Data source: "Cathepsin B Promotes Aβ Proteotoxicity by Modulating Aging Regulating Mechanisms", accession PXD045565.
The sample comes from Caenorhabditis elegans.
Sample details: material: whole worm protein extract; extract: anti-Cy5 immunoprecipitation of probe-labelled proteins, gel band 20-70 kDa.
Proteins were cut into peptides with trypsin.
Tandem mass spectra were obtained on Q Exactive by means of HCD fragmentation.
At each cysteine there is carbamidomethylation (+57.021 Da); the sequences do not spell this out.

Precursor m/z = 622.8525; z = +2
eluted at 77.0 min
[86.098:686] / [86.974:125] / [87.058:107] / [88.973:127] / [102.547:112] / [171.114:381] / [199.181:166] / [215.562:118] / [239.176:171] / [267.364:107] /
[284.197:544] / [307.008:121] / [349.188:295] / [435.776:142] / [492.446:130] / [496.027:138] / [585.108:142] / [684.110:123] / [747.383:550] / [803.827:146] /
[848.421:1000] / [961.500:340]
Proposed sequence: VAIITGSSNGIGR [85%]
Elemental formula: C52H93N17O18; Calculated monoisotopic mass: 1243.6884 Da; Intensity explained: 61%; Backbone bonds with an ion: 4 of 12
Interpreted peaks:
747.383 → y8
848.421 → y9
961.500 → y10
171.114 → b2
284.197 → b3
86.098 → imm(L/I)